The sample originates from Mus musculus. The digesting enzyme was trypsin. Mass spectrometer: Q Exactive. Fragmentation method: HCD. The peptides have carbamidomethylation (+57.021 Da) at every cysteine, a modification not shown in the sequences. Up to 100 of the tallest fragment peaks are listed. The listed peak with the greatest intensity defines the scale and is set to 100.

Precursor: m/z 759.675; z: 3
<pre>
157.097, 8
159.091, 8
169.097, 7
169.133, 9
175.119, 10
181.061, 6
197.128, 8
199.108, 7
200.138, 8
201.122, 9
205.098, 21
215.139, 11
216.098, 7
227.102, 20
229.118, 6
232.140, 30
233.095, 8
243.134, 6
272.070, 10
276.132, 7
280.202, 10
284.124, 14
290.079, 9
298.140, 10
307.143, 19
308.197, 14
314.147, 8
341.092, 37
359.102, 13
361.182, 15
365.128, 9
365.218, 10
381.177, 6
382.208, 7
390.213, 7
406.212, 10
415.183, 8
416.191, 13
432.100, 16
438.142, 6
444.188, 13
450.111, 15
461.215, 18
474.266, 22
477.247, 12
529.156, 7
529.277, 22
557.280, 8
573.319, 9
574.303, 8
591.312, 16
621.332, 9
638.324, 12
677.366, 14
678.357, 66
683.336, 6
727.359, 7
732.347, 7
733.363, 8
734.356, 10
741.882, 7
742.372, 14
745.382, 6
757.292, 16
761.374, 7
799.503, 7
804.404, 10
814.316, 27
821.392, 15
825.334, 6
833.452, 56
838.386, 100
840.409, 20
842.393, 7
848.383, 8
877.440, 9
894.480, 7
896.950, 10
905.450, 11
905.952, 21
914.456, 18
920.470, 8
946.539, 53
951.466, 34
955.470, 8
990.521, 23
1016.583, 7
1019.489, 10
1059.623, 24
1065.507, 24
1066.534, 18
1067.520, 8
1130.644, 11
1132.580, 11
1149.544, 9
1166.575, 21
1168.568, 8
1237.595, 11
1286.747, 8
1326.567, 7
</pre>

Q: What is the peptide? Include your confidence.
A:
1. ECCPPLGPEATNICGFLEGR	0.99

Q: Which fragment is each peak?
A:
y1 175.119
y2 232.140
b2-H2O 272.070
internal GPE 284.124
b2 290.079
internal PEA 298.140
internal PPL 308.197
y3 361.182
internal CGF 365.128
internal PPLG 365.218
b3-H2O 432.100
b3 450.111
y4 474.266
b4-H2O 529.156
internal PPLGPE 591.312
y5 621.332
y6 678.357
y13++ 732.347
b6 757.292
b7 814.316
y7 838.386
y17-H2O++ 905.450
y17-NH3++ 905.952
y17++ 914.456
y8 951.466
y9 1065.507
y10-NH3 1149.544
y10 1166.575
y11 1237.595